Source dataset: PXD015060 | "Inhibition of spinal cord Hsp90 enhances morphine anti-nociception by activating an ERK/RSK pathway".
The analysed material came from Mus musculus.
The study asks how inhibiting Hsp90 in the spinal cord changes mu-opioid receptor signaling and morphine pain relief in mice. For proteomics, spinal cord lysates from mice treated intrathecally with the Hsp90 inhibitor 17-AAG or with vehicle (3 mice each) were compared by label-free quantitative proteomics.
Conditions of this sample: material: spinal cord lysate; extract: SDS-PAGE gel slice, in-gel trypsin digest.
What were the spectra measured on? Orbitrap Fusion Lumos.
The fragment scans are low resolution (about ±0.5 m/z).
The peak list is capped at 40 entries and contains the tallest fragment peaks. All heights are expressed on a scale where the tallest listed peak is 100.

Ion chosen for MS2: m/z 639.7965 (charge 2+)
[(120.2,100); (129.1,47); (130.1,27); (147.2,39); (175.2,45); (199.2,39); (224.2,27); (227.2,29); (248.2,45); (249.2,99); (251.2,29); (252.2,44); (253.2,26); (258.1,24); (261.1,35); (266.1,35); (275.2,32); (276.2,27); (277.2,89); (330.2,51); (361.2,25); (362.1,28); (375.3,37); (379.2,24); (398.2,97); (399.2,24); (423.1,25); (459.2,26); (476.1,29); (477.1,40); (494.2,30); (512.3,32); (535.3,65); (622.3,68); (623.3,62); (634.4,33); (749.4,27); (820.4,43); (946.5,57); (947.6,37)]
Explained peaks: 147.2 y1; 261.1 y2; 398.2 y3; 535.3 y4; 634.4 y5; 749.4 y6; 375.3 y6²⁺; 820.4 y7; 330.2 b3; 459.2 b4; 129.1 y1-H2O; 120.2 immonium F; 399.2 y3 isotope
Assignment: (pyro)-QAFEADVHHNK
Conf.: 99%
Competing matches: n/a
PTMs: cyclisation to pyroglutamate on the N-terminus; Chemical formula: C56H79N17O18; Intensity explained: 37%; Backbone bonds with an ion: 8 of 10; Protein match: MAGUK p55 subfamily member 3 (Mpp3, O88910); Protein positions: 440-450